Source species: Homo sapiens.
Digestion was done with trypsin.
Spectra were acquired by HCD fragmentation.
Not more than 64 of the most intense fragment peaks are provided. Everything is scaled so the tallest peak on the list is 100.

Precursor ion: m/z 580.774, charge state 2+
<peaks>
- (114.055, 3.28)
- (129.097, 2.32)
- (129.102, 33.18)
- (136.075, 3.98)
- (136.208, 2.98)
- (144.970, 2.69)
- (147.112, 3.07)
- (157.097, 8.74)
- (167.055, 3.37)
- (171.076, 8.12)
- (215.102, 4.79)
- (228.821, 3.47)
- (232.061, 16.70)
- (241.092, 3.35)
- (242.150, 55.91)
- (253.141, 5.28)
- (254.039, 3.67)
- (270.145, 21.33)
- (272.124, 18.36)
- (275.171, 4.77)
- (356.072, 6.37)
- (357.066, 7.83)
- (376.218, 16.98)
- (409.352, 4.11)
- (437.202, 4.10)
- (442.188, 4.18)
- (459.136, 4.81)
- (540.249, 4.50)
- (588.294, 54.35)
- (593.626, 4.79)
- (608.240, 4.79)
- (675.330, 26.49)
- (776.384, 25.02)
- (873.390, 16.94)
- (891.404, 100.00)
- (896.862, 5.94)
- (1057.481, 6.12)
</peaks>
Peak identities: 114.055: b1, 129.102: y1-18, 147.112: y1, 157.097: GV internal, 171.076: b2, 215.102: VD internal, 242.150: a3, 270.145: b3, 272.124: GVD internal, 275.171: y2, 376.218: y3, 437.202: y8-18(2+), 588.294: y5, 675.330: y6, 776.384: y7, 873.390: y8-18, 891.404: y8
ID: [Acetyl]-AGVDTSPDTQK, probability 99%
Chemical formula: C47H77N13O21
Theoretical neutral mass: 1159.5357 Da
Bonds covered: 9 of 10
Measured neutral mass: 1159.533 Da
Residues the ladder does not order: P7-D8